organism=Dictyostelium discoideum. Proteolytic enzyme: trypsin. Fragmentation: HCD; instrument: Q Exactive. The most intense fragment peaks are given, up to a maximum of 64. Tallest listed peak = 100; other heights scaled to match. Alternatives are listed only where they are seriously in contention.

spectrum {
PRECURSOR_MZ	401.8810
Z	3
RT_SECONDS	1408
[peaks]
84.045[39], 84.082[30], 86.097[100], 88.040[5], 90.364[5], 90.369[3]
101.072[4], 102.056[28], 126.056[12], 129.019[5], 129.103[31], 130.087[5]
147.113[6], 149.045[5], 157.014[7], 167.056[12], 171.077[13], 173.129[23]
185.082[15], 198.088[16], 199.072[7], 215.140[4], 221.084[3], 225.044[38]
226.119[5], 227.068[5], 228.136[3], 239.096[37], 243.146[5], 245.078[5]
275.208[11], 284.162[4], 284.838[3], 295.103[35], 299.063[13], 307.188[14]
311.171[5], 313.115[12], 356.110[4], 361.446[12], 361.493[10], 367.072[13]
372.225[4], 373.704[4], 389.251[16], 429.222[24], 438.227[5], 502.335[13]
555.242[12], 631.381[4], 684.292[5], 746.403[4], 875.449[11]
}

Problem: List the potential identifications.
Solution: QSIEDELNKK [secure]

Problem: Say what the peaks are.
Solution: 84.045 (immonium E-H2O), 84.082 (immonium K-NH3), 86.097 (immonium L/I), 88.040 (immonium D), 101.072 (a1+), 102.056 (immonium E), 129.103 (y1-H2O+), 130.087 (y1-NH3+), 147.113 (y1+), 198.088 (b2-H2O+), 199.072 (b2-NH3+), 275.208 (y2+), 307.188 (y5-H2O++), 311.171 (b3-H2O+), 372.225 (y3-NH3+), 373.704 (y6++), 389.251 (y3+), 429.222 (y7-H2O++), 438.227 (y7++), 502.335 (y4+), 555.242 (b5-H2O+), 631.381 (y5+), 684.292 (b6-H2O+), 746.403 (y6+), 875.449 (y7+)

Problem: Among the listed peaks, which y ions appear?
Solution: y1, y2, y3, y4, y5, y6 and y7.

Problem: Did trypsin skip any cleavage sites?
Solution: The sequence shows 1: after K9.